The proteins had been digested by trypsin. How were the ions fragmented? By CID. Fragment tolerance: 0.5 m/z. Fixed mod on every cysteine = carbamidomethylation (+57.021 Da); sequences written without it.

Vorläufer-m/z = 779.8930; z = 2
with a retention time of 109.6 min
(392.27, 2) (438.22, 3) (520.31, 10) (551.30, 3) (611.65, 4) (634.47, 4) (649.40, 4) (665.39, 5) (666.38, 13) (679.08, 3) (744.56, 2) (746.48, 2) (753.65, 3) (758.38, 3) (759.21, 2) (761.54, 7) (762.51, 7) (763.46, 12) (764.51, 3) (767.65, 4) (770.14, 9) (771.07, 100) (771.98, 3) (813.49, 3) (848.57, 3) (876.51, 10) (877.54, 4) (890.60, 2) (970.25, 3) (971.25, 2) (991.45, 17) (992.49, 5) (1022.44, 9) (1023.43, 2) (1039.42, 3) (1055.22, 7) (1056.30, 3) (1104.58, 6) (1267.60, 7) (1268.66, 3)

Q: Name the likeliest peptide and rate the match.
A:
#1 QYYLDLNEPYLK (prob. 0.99)

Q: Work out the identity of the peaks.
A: 438.22 = b3-17; 520.31 = y4; 551.30 = b4-17; 634.47 = y10^2; 649.40 = y5; 665.39 = b5-18; 666.38 = b5-17; 763.46 = y6; 764.51 = y6+i; 771.07 = parent-18^2; 876.51 = y7; 877.54 = y7+i; 991.45 = y8; 992.49 = y8+i; 1022.44 = b8-17; 1023.43 = b8-17+i; 1039.42 = b8; 1104.58 = y9; 1267.60 = y10; 1268.66 = y10+i

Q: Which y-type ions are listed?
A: y4, y5, y6, y7, y8, y9 and y10.

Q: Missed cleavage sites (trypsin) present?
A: None.

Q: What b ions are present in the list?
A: b8.

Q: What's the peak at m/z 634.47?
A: The ion y10^2 accounts for m/z 634.47: the last 10 residues (YLDLNEPYLK), charge 2+.